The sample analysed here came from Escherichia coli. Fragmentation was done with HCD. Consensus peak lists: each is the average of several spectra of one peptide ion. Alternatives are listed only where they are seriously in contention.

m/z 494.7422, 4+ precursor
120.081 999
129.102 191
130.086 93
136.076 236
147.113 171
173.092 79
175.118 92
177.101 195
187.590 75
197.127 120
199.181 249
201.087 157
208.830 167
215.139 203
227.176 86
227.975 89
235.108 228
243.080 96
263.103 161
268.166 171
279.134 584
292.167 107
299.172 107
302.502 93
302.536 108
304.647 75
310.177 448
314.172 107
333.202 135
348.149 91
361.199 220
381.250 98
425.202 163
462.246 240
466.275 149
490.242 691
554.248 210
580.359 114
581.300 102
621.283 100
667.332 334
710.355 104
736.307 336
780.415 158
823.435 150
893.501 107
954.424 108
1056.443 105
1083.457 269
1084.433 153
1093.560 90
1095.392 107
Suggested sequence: RGFEMDFAELLLEDYK - very high
Modifications: none; Theoretical neutral mass: 1974.9397 Da; Intensity explained: 65%
Explained peaks:
F immonium: 120.081
b4: 490.242
y2: 310.177
b6: 736.307
y5: 667.332
b9: 1083.457
int(LL-CO): 199.181
a4: 462.246
Y immonium: 136.076
int(DF-CO): 235.108
b3: 361.199
y4: 554.248
y1-H2O: 129.102
y1: 147.113
y3: 425.202
int(DF): 263.103
y6: 780.415
int(AE): 201.087
a3: 333.202
b8: 954.424
int(AEL): 314.172
y2-H2O: 292.167
y7: 893.501
b5: 621.283
y1-NH3: 130.086
int(LL): 227.176
int(AE-CO): 173.092